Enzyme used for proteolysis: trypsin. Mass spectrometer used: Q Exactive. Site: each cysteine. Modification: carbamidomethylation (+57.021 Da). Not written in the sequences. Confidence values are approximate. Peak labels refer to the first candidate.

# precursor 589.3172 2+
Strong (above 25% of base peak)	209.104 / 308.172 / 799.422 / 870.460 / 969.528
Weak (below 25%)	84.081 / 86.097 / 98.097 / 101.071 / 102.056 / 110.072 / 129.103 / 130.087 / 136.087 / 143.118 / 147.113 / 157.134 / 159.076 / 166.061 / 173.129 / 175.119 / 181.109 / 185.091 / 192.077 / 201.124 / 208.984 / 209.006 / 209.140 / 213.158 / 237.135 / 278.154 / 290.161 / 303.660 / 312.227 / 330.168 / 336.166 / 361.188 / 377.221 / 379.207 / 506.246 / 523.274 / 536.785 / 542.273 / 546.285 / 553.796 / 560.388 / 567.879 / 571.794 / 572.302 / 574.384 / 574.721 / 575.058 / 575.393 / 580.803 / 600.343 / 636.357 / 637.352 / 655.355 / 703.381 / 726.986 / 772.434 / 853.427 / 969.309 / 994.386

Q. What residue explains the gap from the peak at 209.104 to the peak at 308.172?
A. The match is valine (V): gap 99.068, residue mass 99.068.

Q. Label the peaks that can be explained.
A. b2+ 209.10, y7+ 870.46, y8+ 969.53, b3+ 308.17, y6+ 799.42, y4+ 523.27, y1+ 175.12, a2+ 181.11, y5+ 636.36, imm L/I 86.10, imm H 110.07, b4+ 379.21, y4-NH3+ 506.25, b3-H2O+ 290.16, y9++ 553.80, internal HV-CO 209.14, internal HV 237.14, b5+ 542.27, b6+ 655.36, p-NH3++ 580.80, b6-H2O+ 637.35, y7-NH3+ 853.43

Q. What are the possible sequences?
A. AHVAYLPNHR, probability 0.99